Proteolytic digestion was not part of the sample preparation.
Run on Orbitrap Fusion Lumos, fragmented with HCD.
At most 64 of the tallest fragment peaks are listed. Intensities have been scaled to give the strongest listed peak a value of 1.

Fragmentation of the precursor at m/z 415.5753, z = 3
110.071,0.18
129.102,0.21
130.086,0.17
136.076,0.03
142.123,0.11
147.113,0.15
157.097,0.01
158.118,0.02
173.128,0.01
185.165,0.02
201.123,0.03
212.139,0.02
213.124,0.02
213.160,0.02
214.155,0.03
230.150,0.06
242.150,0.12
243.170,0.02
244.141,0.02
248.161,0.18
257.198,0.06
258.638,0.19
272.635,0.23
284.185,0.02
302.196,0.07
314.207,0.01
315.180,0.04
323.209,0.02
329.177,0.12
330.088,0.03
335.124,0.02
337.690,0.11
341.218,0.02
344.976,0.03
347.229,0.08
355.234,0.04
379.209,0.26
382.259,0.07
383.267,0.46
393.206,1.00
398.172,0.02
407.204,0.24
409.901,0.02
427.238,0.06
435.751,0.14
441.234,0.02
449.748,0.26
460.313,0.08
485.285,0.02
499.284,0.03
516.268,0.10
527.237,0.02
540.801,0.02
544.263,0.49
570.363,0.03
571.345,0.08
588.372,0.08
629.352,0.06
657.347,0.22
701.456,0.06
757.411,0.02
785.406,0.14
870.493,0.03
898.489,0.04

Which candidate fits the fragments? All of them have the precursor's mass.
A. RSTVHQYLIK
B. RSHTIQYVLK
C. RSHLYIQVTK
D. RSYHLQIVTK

Select D (RSYHLQIVTK).

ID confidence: 0.99
Ions assigned: imm. H (110.071); y1-H2O (129.102); y1-NH3 (130.086); imm. Y (136.076); y1 (147.113); int(VT-CO) (173.128); int(IV-CO) (185.165); int(VT) (201.123); int(IV) (213.160); int(LQ-CO) (214.155); y2-H2O (230.150); int(LQ) (242.150); b2 (244.141); y2 (248.161); b4^2 (272.635); int(IVT) (314.207); b5^2 (329.177); int(QIV) (341.218); y3 (347.229); int(LQI) (355.234); a3 (379.209); b6^2 (393.206); b3 (407.204); precursor-NH3^3 (409.901); b7-NH3^2 (441.234); b7^2 (449.748); y4 (460.313); b8^2 (499.284); a4 (516.268); b4-NH3 (527.237); b9-H2O^2 (540.801); b4 (544.263); y5-H2O (570.363); y5-NH3 (571.345); y5 (588.372); a5 (629.352); b5 (657.347); y6 (701.456); a6 (757.411); b6 (785.406); a7 (870.493); b7 (898.489)